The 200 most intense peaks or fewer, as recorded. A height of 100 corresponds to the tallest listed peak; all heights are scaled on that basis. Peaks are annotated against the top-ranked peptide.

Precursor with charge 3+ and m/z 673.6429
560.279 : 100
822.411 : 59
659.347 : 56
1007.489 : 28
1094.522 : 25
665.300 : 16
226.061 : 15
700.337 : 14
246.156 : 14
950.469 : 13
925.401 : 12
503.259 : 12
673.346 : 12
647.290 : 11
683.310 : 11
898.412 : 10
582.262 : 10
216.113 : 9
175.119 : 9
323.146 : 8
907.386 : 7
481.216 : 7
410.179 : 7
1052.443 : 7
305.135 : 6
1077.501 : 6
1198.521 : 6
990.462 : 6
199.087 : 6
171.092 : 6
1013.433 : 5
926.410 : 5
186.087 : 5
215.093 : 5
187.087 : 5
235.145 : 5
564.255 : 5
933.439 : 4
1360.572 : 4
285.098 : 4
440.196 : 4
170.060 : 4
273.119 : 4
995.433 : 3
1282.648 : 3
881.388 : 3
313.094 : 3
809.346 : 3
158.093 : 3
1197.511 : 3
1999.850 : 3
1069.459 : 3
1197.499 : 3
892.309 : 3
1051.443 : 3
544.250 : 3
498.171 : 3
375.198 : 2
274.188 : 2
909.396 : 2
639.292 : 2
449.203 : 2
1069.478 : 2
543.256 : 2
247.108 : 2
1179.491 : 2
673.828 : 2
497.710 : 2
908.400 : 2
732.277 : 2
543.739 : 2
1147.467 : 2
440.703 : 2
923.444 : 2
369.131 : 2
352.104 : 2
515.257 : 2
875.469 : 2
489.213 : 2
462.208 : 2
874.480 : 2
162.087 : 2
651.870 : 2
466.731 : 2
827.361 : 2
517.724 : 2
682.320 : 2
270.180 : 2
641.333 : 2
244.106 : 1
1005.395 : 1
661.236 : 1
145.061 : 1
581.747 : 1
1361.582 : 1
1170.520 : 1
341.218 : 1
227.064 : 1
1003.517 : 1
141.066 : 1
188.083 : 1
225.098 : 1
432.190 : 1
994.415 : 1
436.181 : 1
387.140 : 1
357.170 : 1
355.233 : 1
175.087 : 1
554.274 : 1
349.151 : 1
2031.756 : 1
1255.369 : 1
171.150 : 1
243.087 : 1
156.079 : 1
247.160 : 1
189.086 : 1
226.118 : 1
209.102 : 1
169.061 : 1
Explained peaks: y1+ = 175.12, y5+ = 659.35, y6+ = 822.41, y7+ = 950.47, b10+ = 1069.46, b11+ = 1197.51, b12+ = 1360.57, y1-NH3+ = 158.09, y5-H2O+ = 641.33, y7-NH3+ = 933.44, y7-H2O++ = 466.73, b2-H2O+ = 169.06, b10-H2O+ = 1051.44, b11-H2O+ = 1179.49, internal SQG = 273.12, b12+ 13C = 1361.58
Interpretation: (fo)-ASQGWGM(ox)GIHQYQLNER [unlikely, 15%]; AS(fo)QGWGM(ox)GIHQYQLNER [unlikely, 15%]; something unlisted [likely, 70%]
Observed mass: 2017.907 Da

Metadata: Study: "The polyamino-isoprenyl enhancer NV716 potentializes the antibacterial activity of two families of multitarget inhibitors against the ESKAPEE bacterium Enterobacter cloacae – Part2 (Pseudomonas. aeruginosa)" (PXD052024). Species: Pseudomonas aeruginosa BWHPSA046. Experimental condition: strain: PAO1; material: total cell lysate; extract: streptavidin enrichment of desthiobiotin-clicked proteins. Protein digestion was performed with trypsin. The instrument in this experiment was Q Exactive Plus. The software merged each recognised isotope cluster into one peak at charge 1.